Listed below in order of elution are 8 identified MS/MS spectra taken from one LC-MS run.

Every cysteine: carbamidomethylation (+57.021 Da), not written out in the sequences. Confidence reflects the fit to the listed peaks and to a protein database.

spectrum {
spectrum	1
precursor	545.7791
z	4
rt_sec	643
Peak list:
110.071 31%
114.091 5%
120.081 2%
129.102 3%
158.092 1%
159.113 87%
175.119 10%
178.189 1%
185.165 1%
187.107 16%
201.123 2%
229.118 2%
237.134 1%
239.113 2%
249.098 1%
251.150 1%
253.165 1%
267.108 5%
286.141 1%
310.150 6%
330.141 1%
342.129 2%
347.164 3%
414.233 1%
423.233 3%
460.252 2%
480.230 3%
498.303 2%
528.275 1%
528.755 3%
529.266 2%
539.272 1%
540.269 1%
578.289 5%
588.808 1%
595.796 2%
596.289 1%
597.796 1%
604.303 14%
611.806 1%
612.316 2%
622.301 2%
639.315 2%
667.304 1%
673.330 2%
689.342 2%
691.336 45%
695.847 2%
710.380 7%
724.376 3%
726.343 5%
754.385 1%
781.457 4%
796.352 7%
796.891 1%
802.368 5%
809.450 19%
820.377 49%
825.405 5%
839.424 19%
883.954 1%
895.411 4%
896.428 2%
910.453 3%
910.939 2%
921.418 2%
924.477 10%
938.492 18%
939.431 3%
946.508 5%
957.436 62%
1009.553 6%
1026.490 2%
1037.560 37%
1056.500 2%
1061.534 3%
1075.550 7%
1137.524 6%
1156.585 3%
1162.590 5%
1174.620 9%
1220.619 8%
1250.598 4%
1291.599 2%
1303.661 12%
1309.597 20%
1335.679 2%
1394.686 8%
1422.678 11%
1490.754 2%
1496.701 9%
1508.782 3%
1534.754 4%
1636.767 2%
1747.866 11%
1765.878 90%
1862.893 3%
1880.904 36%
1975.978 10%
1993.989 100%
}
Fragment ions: 175.12: y1 +R | 347.16: y3 +GD | 460.25: y4 +L | 604.30: y6 +GS | 691.34: y7 +S | 820.38: y8 +E | 957.44: y9 +H | 1056.50: y10 +V | 528.76: y10^2+ | 578.29: y11^2+ +V | 1496.70: y14 +PED | 1765.88: y16 +LR | 1880.90: y17 +D | 1993.99: y18 +I | 187.11: b2 +SV | 781.46: b7 | 158.09: y1-17 | 330.14: y3-17 | 529.27: y5-18 | 673.33: y7-18 | 802.37: y8-18 | 939.43: y9-18 | 1747.87: y16-18 | 1862.89: y17-18 | 1975.98: y18-18 | 159.11: a2 | 201.12: int. SL | 229.12: int. ID | 237.13: int. VH | 239.11: int. HE-28 | 249.10: int. HE-18 | 267.11: int. HE | 286.14: int. LGD | 342.13: int. PED | 498.30: int. IDLR | 540.27: int. PEDVV | 110.07: immonium H
Candidate peptides: {"SVIDLRPEDVVHESGSLGDR": 0.99}
PTMs: none; Elemental formula: C91H150N28O34

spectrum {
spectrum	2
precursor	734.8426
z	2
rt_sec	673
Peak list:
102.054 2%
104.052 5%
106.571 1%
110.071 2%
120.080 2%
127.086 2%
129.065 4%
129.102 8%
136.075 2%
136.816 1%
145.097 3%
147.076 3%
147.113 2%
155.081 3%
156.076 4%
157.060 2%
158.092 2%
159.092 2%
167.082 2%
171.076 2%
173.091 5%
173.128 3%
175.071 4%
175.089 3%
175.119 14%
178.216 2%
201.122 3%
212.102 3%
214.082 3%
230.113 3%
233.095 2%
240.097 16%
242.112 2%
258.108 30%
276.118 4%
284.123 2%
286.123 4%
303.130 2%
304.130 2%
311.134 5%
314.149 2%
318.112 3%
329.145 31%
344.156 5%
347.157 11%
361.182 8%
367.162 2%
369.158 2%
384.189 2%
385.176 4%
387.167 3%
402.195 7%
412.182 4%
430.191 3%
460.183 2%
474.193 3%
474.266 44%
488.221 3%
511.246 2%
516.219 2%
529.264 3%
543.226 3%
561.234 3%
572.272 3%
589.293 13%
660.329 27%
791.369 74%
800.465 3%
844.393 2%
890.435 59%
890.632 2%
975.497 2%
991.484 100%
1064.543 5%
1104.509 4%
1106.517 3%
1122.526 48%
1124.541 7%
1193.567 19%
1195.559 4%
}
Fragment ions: 175.12: y1 +R | 361.18: y3 +GE | 474.27: y4 +L | 589.29: y5 +D | 660.33: y6 +A | 791.37: y7 +M | 890.44: y8 +V | 991.48: y9 +T | 1122.53: y10 +M | 1193.57: y11 +A | 175.07: b2 +SS | 276.12: b3 +T | 347.16: b4 +A | 158.09: y1-17 | 344.16: y3-17 | 572.27: y5-17 | 1104.51: y10-18 | 157.06: b2-18 | 258.11: b3-18 | 329.15: b4-18 | 460.18: b5-18 | 561.23: b6-18 | 147.08: a2 | 145.10: int. TA-28 | 155.08: int. TA-18 | 173.09: int. TA | 173.13: int. TV-28 | 201.12: int. TV | 233.10: int. MT | 286.12: int. TAM-18 | 304.13: int. TAM | 318.11: int. MAD | 102.05: immonium E | 104.05: immonium M
Candidate peptides: {"SSTAMTVMADLGER": 0.99}
PTMs: none; Elemental formula: C58H101N17O23S2

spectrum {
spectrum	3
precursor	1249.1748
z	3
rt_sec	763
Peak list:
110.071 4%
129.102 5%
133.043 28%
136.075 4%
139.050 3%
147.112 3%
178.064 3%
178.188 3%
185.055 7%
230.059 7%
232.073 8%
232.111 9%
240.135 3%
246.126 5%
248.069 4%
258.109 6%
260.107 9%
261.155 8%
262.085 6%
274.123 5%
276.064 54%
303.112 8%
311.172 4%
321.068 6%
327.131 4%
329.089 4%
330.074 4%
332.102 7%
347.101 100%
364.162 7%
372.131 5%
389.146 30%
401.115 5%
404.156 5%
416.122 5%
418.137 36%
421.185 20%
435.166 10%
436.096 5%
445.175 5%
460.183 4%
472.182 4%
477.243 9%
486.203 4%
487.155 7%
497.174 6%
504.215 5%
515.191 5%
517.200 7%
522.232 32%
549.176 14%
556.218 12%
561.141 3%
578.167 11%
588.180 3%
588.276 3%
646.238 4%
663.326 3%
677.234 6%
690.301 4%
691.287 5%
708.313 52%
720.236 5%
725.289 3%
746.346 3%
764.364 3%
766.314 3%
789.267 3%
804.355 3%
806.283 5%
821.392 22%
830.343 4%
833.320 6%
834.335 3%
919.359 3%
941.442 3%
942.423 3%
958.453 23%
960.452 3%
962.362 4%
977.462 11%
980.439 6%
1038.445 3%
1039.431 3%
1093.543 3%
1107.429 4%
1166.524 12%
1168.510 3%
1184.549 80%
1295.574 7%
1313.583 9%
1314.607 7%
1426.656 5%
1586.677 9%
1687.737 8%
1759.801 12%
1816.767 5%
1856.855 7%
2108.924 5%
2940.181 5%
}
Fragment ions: 147.11: y1 +K | 261.16: y2 +N | 421.19: y3 +C | 522.23: y4 +T | 708.31: y5 +W | 821.39: y6 +I | 958.45: y7 +H | 1184.55: y9 +PE | 1313.58: y10 +E | 1426.66: y11 +I | 1687.74: y13 +TC | 1816.77: y14 +E | 1168.51: y18^2+ | 276.06: b2 +CD | 347.10: b3 +A | 418.14: b4 +A | 578.17: b5 +C | 677.23: b6 +V | 806.28: b7 +E | 919.36: b8 +L | 129.10: y1-18 | 404.16: y3-17 | 504.22: y4-18 | 690.30: y5-18 | 691.29: y5-17 | 804.36: y6-17 | 1166.52: y9-18 | 1295.57: y10-18 | 329.09: b3-18 | 133.04: a1 | 248.07: a2 | 232.07: int. AC | 232.11: int. CV-28 | 246.13: int. CL-28 | 258.11: int. QE | 260.11: int. CV | 262.09: int. TC | 274.12: int. CL | 303.11: int. AAC | 321.07: int. CC | 332.10: int. GNC | 364.16: int. PEH | 389.15: int. CVE | 460.18: int. ACVE | 477.24: int. PEHI | 549.18: int. CCLD | 663.33: int. PEHIW | 110.07: immonium H | 136.08: immonium Y
Candidate peptides: {"CDAACVELGNCCLDYQETCIEPEHIWTCNK": 0.99}
PTMs: only the fixed ones; Elemental formula: C153H233N43O55S6

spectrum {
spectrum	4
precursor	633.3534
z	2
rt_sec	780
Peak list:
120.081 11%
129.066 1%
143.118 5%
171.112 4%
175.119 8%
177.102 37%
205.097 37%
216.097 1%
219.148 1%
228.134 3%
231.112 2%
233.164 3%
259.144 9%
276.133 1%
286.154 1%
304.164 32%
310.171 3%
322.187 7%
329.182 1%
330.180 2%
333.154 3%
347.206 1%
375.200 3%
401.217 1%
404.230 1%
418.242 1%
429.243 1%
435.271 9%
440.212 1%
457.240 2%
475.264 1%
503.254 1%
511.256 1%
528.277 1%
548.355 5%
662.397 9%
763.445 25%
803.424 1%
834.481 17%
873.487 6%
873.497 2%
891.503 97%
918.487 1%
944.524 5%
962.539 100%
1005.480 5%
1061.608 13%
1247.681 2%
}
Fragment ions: 175.12: y1 +R | 322.19: y2 +F | 435.27: y3 +L | 548.36: y4 +I | 662.40: y5 +N | 763.45: y6 +T | 834.48: y7 +A | 891.50: y8 +G | 962.54: y9 +A | 1061.61: y10 +V | 205.10: b2 +GF | 304.16: b3 +V | 375.20: b4 +A | 944.52: b10 | 418.24: y3-17 | 873.50: y8-18 | 286.15: b3-18 | 177.10: a2 | 347.21: a4 | 129.07: int. AG | 143.12: int. VA-28 | 171.11: int. VA | 216.10: int. TN | 228.13: int. NI | 329.18: int. TNI | 120.08: immonium F
Candidate peptides: {"GFVAGATNILFR": 0.99}
PTMs: none; Elemental formula: C59H92N16O15

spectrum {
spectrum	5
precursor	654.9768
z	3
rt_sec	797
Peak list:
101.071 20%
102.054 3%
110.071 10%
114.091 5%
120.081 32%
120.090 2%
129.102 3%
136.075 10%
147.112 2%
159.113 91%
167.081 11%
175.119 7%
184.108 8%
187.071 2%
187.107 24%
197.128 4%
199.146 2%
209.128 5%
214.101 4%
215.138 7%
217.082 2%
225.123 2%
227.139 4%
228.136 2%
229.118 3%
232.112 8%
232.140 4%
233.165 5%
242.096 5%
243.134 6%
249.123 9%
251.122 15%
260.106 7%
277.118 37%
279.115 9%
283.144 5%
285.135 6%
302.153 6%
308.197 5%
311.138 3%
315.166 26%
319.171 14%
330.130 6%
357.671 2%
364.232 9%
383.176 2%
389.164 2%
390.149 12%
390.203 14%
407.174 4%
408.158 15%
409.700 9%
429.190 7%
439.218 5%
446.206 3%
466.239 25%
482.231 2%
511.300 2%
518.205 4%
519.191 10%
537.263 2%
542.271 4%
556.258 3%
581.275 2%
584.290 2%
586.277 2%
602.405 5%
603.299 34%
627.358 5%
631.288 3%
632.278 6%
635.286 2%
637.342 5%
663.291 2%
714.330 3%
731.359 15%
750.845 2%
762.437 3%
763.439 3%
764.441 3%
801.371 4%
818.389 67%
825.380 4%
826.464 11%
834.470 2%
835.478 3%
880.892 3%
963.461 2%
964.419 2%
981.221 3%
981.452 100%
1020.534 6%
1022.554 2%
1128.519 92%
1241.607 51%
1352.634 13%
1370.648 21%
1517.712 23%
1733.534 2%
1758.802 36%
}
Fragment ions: 175.12: y1 +R | 232.14: y2 +G | 319.17: y3 +S | 466.24: y4 +F | 603.30: y5 +H | 302.15: y5^2+ | 731.36: y6 +Q | 818.39: y7 +S | 409.70: y7^2+ | 981.45: y8 +Y | 1128.52: y9 +F | 1241.61: y10 +L | 1370.65: y11 +E | 1517.71: y12 +F | 187.11: b2 +SV | 315.17: b3 +Q | 446.21: b4 +M | 586.28: y5-17 | 714.33: y6-17 | 357.67: y6-17^2+ | 964.42: y8-17 | 1352.63: y11-18 | 750.85: y12-17^2+ | 1758.80: y14-18 | 159.11: a2 | 215.14: int. EL-28 | 225.12: int. EL-18 | 228.14: int. VQ | 232.11: int. QM-28 | 243.13: int. EL | 249.12: int. FE-28 | 251.12: int. MF-28 | 260.11: int. QM | 277.12: int. FE | 279.12: int. MF | 283.14: int. FY-28 | 285.14: int. HF | 311.14: int. FY | 390.15: int. MFE-18 | 390.20: int. FEL | 407.17: int. QMF | 408.16: int. MFE | 429.19: int. HFSG | 101.07: immonium Q | 102.05: immonium E | 110.07: immonium H | 120.08: immonium F | 136.08: immonium Y
Candidate peptides: {"SVQMFELFYSQHFSGR": 0.99}
PTMs: none; Elemental formula: C90H127N23O25S

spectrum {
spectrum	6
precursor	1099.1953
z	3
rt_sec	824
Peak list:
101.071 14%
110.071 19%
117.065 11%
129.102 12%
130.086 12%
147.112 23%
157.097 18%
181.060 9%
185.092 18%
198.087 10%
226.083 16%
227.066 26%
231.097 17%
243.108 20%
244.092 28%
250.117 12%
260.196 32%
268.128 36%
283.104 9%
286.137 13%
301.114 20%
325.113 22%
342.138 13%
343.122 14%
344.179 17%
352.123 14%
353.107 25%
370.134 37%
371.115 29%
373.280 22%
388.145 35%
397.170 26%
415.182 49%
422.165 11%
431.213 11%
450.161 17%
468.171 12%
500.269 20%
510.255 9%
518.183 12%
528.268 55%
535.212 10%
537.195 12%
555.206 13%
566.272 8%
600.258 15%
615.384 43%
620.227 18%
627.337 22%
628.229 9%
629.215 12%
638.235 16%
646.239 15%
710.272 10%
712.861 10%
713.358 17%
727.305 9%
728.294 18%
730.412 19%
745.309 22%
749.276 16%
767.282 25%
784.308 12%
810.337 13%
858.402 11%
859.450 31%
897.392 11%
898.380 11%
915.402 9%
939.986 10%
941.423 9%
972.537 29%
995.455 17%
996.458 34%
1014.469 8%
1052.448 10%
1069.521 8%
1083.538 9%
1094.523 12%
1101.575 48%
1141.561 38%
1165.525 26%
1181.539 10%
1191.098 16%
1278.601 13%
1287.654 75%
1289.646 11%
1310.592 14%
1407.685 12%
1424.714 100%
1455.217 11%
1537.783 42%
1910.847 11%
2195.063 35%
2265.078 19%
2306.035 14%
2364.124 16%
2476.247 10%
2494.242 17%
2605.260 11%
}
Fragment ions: 147.11: y1 +K | 260.20: y2 +L | 373.28: y3 +L | 615.38: y5 +NQ | 730.41: y6 +D | 859.45: y7 +E | 972.54: y8 +I | 1101.58: y9 +E | 1287.65: y10 +W | 1424.71: y11 +H | 712.86: y11^2+ | 1537.78: y12 +I | 939.99: y15^2+ +NQV | 1069.52: y18^2+ +GSD | 2195.06: y19 +G | 1141.56: y20^2+ +S | 2494.24: y22 +LV | 244.09: b2 +QD | 301.11: b3 +G | 388.15: b4 +S | 915.40: b9 | 1014.47: b10 +V | 129.10: y1-18 | 130.09: y1-17 | 1407.69: y11-17 | 2265.08: y20-17 | 2364.12: y21-17 | 2476.25: y22-18 | 226.08: b2-18 | 227.07: b2-17 | 283.10: b3-18 | 370.13: b4-18 | 371.12: b4-17 | 468.17: b5-17 | 555.21: b6-17 | 784.31: b8-18 | 897.39: b9-18 | 898.38: b9-17 | 996.46: b10-18 | 2306.04: b22-18 | 101.07: a1 | 157.10: int. SP-28 | 185.09: int. SP | 231.10: int. TE | 243.11: int. NQ | 268.13: int. PST-18 | 286.14: int. PST | 344.18: int. TEL | 415.18: int. PSTE | 431.21: int. STEL | 528.27: int. PSTEL | 566.27: int. IHWE | 627.34: int. PSTELV | 110.07: immonium H | 713.36: y11^2+ isotope
Candidate peptides: {"QDGSPSTELVSGGSDNQVIHWEIEDNQLLK": 0.99}
PTMs: none; Elemental formula: C140H219N39O53

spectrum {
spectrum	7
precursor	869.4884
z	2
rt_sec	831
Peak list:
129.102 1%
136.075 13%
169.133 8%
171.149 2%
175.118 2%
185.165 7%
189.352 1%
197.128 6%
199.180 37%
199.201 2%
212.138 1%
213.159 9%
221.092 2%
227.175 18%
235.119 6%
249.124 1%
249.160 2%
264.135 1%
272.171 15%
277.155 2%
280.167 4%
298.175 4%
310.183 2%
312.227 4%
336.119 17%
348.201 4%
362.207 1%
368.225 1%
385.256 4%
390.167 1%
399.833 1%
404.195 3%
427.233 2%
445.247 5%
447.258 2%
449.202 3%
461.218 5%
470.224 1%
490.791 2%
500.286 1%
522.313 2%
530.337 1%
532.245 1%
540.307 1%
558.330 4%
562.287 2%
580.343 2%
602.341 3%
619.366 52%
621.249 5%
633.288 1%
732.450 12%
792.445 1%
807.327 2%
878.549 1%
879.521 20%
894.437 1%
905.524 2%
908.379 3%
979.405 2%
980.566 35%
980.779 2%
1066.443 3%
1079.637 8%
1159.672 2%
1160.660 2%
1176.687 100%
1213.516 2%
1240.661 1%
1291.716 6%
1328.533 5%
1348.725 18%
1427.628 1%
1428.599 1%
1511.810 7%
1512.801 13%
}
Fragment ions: 175.12: y1 +R | 272.17: y2 +P | 385.26: y3 +L | 522.31: y4 +H | 619.37: y5 +P | 732.45: y6 +L | 879.52: y7 +F | 980.57: y8 +T | 490.79: y8^2+ | 1079.64: y9 +V | 1176.69: y10 +P | 1291.72: y11 +D | 1348.73: y12 +G | 1511.81: y13 +Y | 227.18: b2 +II | 447.26: b4 +YG | 562.29: b5 +D | 368.23: y3-17 | 602.34: y5-17 | 1159.67: y10-17 | 580.34: y10-17^2+ | 199.18: a2 | 169.13: int. PV-28 | 197.13: int. PV | 221.09: int. YG | 235.12: int. PH | 249.12: int. TF | 249.16: int. IY-28 | 277.16: int. IY | 280.17: int. PVT-18 | 298.18: int. PVT | 336.12: int. YGD | 348.20: int. LPH | 362.21: int. TFL | 445.25: int. PVTF | 449.20: int. IYGD | 558.33: int. PVTFL | 136.08: immonium Y | 1512.80: y13 isotope
Candidate peptides: {"IIYGDPVTFLPHLPR": 0.99}
PTMs: none; Elemental formula: C84H128N20O20

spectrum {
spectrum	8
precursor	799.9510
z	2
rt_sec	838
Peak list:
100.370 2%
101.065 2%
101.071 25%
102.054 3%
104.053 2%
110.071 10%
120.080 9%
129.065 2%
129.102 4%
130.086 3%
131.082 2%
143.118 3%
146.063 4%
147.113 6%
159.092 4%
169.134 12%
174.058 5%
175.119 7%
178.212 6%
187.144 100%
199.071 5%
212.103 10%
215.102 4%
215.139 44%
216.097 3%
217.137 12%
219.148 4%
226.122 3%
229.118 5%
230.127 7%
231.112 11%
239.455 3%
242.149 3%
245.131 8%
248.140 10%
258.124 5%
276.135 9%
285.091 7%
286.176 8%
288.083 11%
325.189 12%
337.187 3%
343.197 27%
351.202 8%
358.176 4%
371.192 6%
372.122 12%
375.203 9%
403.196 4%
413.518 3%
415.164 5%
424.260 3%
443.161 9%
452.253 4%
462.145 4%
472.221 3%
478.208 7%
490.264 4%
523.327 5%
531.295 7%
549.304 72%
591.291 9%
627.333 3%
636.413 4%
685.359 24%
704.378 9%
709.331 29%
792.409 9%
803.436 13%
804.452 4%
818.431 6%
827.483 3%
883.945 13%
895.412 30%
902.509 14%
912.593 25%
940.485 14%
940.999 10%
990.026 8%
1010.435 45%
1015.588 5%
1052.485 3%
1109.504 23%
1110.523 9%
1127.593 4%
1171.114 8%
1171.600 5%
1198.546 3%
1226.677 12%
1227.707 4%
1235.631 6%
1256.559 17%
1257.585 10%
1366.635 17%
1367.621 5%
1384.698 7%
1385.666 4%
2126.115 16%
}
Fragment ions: 147.11: y1 +K | 478.21: y4 +CGN | 591.29: y5 +L | 704.38: y6 +I | 803.44: y7 +V | 902.51: y8 +V | 1015.59: y9 +I | 1226.68: y11 +PN | 215.14: b2 +TL | 286.18: b3 +A | 129.10: y1-18 | 130.09: y1-17 | 452.25: b5-18 | 187.14: a2 | 325.19: int. PNI
Candidate peptides: {"TLASPNIVVILCGNK": 0.99}
PTMs: only the fixed ones; Elemental formula: C70H123N19O21S

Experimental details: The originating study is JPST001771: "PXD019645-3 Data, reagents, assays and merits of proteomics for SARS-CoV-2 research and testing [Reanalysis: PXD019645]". Cell lysates digested, peptides fractionated into many fractions (possibly stable isotope labelled), analysed by LC-MS/MS on an Orbitrap Fusion Lumos; reanalysed with MaxQuant. Enzyme: trypsin. What were the spectra measured on? Orbitrap Fusion Lumos.